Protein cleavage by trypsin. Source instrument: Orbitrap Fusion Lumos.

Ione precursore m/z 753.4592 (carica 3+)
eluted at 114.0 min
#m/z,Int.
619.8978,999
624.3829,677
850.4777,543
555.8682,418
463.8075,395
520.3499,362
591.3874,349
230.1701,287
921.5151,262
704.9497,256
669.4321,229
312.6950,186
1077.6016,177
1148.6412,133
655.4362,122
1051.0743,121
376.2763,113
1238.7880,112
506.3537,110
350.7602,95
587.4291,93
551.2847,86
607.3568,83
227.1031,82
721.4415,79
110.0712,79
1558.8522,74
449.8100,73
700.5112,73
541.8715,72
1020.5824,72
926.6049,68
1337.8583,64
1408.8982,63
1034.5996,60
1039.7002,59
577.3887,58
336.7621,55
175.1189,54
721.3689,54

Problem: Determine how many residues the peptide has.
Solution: It contains 18 residues.

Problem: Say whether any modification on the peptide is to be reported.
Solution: Yes. Mods: a TMT 6/10/11-plex tag on the N-terminus and a TMT 6/10/11-plex tag on K1.

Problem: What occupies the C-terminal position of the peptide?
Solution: Arginine, written R.

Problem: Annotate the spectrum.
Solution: {"175.1189": "y1 +R", "624.3829": "y6", "312.6950": "y6++", "850.4777": "y8 +PE", "921.5151": "y9 +A", "1020.5824": "y10 +V", "1077.6016": "y11 +G", "1148.6412": "y12 +A", "1558.8522": "y16", "587.4291": "b1 +(tmt)-K(tmt)", "700.5112": "b2 +L", "350.7602": "b2++", "926.6049": "b4 +PE", "463.8075": "b4++", "1039.7002": "b5 +L", "520.3499": "b5++", "555.8682": "b6++ +A", "591.3874": "b7++ +A", "1238.7880": "b8 +G", "619.8978": "b8++", "1337.8583": "b9 +V", "669.4321": "b9++", "1408.8982": "b10 +A", "704.9497": "b10++", "607.3568": "y6-NH3", "227.1031": "internal-PE", "230.1701": "intact tag"}

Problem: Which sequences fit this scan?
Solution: (tmt)-K(tmt)LPELAAGVAPEPPLAAR (firm)

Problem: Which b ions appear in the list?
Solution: b1, b2, b4, b5, b6, b7, b8, b9 and b10.